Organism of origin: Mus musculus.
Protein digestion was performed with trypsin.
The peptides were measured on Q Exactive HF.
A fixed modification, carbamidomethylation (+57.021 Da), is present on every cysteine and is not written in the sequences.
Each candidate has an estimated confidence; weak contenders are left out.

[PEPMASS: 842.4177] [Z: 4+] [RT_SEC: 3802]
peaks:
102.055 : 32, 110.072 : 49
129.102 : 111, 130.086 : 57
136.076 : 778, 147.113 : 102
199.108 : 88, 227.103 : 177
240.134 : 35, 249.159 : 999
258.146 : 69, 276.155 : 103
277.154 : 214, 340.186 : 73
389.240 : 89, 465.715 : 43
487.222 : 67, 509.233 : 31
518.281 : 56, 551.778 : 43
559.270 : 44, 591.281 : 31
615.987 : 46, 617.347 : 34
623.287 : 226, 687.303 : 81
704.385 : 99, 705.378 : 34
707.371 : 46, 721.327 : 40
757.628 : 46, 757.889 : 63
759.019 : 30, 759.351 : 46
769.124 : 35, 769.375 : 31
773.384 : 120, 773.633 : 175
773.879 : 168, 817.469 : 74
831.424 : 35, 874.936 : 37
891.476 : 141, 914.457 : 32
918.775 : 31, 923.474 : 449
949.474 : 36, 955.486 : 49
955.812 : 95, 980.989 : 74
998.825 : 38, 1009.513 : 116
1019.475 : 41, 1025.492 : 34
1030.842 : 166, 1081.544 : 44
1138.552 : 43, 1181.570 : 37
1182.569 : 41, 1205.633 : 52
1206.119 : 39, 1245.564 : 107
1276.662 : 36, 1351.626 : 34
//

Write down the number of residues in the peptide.
Peptide length = 29 residues.

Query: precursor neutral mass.
Computed: 3365.642 Da. Method: (m/z − 1.00728) × 4.

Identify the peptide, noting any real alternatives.
* YLPELM[Oxidation]AEKDSLDPSFTHAM[Oxidation]QLLSVEIEK: 99%

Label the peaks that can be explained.
249.159 (a2), 136.076 (imm Y), 923.474 (y16++), 277.154 (b2), 227.103 (internal PE), 773.633 (y27++++ iso1), 773.879 (y27++++ iso2), 1030.842 (y27+++), 891.476 (y16-CH4SO++), 773.384 (y27++++), 129.102 (y1-H2O), 276.155 (y2), 147.113 (y1), 704.385 (y6), 955.812 (y25+++ iso1), 389.240 (y3), 199.108 (internal PE-CO), 687.303 (internal PELM[Oxidation]AE), 980.989 (y17++), 817.469 (y7), 340.186 (internal LPE), 258.146 (y2-H2O), 487.222 (internal PELM[Oxidation]), 757.889 (y13++), 130.086 (y1-NH3), 518.281 (y4), 1205.633 (y10), 955.486 (y25+++), 110.072 (imm H), 707.371 (y12++), 615.987 (y16+++), 1138.552 (y20++), 874.936 (y15++), 1276.662 (y11), 831.424 (y14++), 617.347 (y5), 102.055 (imm E), 914.457 (y16-H2O++)